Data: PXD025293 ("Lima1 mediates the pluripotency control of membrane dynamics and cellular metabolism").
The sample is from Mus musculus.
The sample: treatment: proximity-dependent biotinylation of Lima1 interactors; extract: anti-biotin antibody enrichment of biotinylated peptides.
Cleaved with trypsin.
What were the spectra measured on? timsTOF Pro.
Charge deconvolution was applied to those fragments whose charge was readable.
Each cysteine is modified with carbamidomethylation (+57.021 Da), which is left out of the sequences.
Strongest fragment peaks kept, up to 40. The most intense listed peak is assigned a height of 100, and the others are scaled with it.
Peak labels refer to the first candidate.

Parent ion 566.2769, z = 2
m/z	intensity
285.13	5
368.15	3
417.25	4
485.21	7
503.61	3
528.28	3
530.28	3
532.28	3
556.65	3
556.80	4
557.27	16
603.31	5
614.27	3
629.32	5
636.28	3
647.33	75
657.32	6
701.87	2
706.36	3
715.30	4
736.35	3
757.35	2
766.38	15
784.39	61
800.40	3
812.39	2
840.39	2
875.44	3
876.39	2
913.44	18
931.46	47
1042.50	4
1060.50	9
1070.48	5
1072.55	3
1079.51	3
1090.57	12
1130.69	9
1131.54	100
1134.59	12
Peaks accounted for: precursor 1131.54, y5 647.33, y6 784.39, y7 931.46, y7-H2O 913.44, precursor-H2O++ 557.27, y6-H2O 766.38, y8 1060.50, b4 485.21, internal FH 285.13, y5-H2O 629.32, y3 417.25, y8-H2O 1042.50, b6 715.30, y4-H2O 528.28, internal HTE 368.15
Sequence: AEFHTELER
Est. probability: 99%
Mods: none
Calculated monoisotopic mass: 1130.5356 Da
Precursor error: +3.2 ppm
Matched intensity: 79%
Cleavages seen: 5 of 8
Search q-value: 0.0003
Protein: 26S proteasome non-ATPase regulatory subunit 8 (Psmd8, Q9CX56)
Protein's organism: Mus musculus
Peptide ends: one end was not made by the enzyme